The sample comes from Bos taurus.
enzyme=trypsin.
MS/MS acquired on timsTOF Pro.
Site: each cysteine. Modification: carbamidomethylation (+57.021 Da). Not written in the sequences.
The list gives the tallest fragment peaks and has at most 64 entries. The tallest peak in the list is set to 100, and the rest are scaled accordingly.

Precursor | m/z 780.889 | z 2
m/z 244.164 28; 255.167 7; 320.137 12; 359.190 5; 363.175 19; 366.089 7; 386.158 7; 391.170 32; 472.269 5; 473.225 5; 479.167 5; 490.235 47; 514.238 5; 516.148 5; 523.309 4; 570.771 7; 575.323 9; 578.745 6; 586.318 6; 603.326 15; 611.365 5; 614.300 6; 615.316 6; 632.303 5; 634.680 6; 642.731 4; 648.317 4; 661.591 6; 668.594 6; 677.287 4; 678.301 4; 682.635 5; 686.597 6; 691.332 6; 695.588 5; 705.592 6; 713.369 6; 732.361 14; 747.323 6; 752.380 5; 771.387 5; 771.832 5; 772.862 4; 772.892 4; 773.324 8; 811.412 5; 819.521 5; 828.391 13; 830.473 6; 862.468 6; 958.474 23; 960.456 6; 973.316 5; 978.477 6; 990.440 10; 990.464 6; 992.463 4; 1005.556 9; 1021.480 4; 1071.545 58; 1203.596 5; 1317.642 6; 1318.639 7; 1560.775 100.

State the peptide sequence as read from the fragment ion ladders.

The precursor, m/z 780.889 with charge state 2+, has neutral mass 1559.763 Da.

y series from the C-terminal end, starting value H2O + H+ (19.018):
y2 244.164: +225.146 = a gap, perhaps K + P
y3 359.190: +115.026 = D
y4 472.269: +113.079 = L/I
y? 958.474: +486.205 = a gap, left open
y? 1071.545: +113.071 = L/I
What is left from the last y ion to MH+: 489.23 = a gap, left open

b series, N-terminal end first, starting from the mass of a proton (1.007):
b? 320.137: +319.130 = a gap, left open
b? 391.170: +71.033 = A
b? 490.235: +99.065 = V
b? 603.326: +113.091 = L/I
b? 732.361: +129.035 = E
b? 990.464: +258.103 = a mass that would fit E + E
b? 1317.642: +327.178 = a gap, left open
Last b ion to whole peptide (MH+, less water): 225.12 = a gap, perhaps P + Q

Between the cleavages of b 990.464 and y 472.269, by the precursor mass: 99.04 = V

Combined: [319.130 Da]AVLE[258.103 Da]VLD[225.146 Da]. These steps give only the mass of each gap. I and L are not distinguished.

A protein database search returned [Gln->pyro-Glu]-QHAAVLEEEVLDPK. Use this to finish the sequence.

[Gln->pyro-Glu]-QHA weighs 319.128, for the gap of 319.130.
EE weighs 258.085, for the gap of 258.103.
PK weighs 225.148, for the gap of 225.146.
Total: 1559.783 Da calculated, 1559.763 Da from the precursor.

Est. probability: 0.99
Matched peaks: y2 244.164 | y3 359.190 | y4 472.269 | y8 958.474 | y9 1071.545 | b3 320.137 | b4 391.170 | b5 490.235 | b6 603.326 | b7 732.361 | b9 990.464 | b12 1317.642 | y7-18 811.412 | a4 363.175 | a6 575.323 | prec 1560.775 | b12 isotope 1318.639